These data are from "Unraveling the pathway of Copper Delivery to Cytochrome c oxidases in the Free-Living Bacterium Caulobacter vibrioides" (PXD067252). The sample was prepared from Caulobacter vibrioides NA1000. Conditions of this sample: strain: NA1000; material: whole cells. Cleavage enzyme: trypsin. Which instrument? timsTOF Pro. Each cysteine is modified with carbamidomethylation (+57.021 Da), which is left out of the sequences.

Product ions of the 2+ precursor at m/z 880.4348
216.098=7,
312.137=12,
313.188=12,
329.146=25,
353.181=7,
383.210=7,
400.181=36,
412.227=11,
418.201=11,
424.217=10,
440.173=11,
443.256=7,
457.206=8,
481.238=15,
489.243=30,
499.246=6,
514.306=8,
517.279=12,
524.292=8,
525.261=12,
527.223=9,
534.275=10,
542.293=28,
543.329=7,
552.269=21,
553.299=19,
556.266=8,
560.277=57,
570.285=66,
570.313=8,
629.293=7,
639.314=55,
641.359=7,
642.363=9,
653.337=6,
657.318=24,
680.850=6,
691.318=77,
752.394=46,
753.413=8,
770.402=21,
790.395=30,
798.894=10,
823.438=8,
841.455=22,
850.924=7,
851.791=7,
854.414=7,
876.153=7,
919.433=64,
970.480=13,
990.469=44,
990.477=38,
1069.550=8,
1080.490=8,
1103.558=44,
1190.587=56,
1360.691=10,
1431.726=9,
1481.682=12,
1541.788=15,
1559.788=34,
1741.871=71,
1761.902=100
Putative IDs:
1. AEQAGLSIAEVMAANER: 99%
Modified residues: none
Error: -1.1 ppm
Explained intensity: 64%
Cleavages seen: 13 of 16
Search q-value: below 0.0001
Protein: L-serine dehydratase (CCNA_03206, A0A0H3CB11)
Residues: 185-201
Observed mass: 1758.855 Da
Order not shown by the fragments: A1-E2, N15-R17
Fragment assignments:
216.098=7 ?,
312.137=12 ?,
313.188=12 ?,
329.146=25 b3+,
353.181=7 ?,
383.210=7 ?,
400.181=36 b4+,
412.227=11 ?,
418.201=11 y3+,
424.217=10 ?,
440.173=11 b5-NH3+,
443.256=7 ?,
457.206=8 b5+,
481.238=15 ?,
489.243=30 y4+,
499.246=6 ?,
514.306=8 ?,
517.279=12 ?,
524.292=8 ?,
525.261=12 ?,
527.223=9 ?,
534.275=10 ?,
542.293=28 a6+,
543.329=7 ?,
552.269=21 y10++,
553.299=19 ?,
556.266=8 ?,
560.277=57 y5+,
570.285=66 b6+,
570.313=8 ?,
629.293=7 ?,
639.314=55 b7-H2O+,
641.359=7 ?,
642.363=9 ?,
653.337=6 ?,
657.318=24 b7+,
680.850=6 y13++,
691.318=77 y6+,
752.394=46 b8-H2O+,
753.413=8 ?,
770.402=21 b8+,
790.395=30 y7+,
798.894=10 ?,
823.438=8 b9-H2O+,
841.455=22 b9+,
850.924=7 ?,
851.791=7 ?,
854.414=7 ?,
876.153=7 ?,
919.433=64 y8+,
970.480=13 b10+,
990.469=44 y9+,
990.477=38 ?,
1069.550=8 b11+,
1080.490=8 ?,
1103.558=44 y10+,
1190.587=56 y11+,
1360.691=10 y13+,
1431.726=9 y14+,
1481.682=12 ?,
1541.788=15 y15-H2O+,
1559.788=34 y15+,
1741.871=71 ?,
1761.902=100 ?